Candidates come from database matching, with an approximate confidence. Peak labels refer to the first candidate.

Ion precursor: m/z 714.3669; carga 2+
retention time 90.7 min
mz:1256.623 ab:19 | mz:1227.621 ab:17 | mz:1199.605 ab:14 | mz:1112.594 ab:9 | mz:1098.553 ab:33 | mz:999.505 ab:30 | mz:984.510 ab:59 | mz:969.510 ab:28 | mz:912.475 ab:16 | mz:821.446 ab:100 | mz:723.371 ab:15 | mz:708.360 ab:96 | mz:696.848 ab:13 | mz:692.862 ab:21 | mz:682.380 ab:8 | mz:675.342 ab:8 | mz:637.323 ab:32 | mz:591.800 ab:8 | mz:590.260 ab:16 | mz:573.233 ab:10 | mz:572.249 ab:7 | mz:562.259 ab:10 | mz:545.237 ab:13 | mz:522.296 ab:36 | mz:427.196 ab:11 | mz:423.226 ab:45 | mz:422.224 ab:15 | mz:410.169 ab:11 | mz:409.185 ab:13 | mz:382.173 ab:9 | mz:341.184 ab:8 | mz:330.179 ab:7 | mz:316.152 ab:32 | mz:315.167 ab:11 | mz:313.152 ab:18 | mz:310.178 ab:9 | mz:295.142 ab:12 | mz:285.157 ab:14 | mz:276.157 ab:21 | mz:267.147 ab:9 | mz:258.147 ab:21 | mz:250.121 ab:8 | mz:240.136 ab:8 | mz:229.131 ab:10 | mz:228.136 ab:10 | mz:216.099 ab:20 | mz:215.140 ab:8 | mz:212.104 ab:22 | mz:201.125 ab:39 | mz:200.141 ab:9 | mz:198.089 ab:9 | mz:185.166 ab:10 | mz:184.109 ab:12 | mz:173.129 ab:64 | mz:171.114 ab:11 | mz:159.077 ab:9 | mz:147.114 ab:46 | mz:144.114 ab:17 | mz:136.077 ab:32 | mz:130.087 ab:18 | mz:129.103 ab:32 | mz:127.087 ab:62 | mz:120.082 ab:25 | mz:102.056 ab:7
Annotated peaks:
y1: 147.114
y2: 276.157
y3: 423.226
y4: 522.296
y5: 637.323
y6: 708.360
y7: 821.446
y8: 984.510
y9: 1098.553
y10: 1199.605
y11: 1256.623
b2: 229.131
b3: 330.179
y1-18: 129.103
y1-17: 130.087
y2-18: 258.147
b2-17: 212.104
b3-17: 313.152
b4-17: 427.196
b5-17: 590.260
a1: 144.114
internal GT: 159.077
internal TN-18: 198.089
internal TN: 216.099
immonium E: 102.056
immonium F: 120.082
immonium Y: 136.077
Match: [Carbamyl]-KGTNYLADVFEK
How sure: near certain
Molecular formula: C64H98N16O21; Calculated monoisotopic mass: 1426.7092 Da; Explained intensity: 57%; Cleavages seen: 11 of 11; From protein: Protein S100-A7 (S100A7, P31151); Location: 50-61; Taxon: Homo sapiens; Measured neutral mass: 1426.719 Da

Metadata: The sample was prepared from Homo sapiens. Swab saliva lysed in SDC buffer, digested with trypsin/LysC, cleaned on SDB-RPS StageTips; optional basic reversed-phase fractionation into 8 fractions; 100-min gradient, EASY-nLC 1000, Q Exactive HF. Conditions of this sample: material: saliva; clinical group: healthy; fraction: 5. Proteolytic enzyme: trypsin. Frag. method: HCD.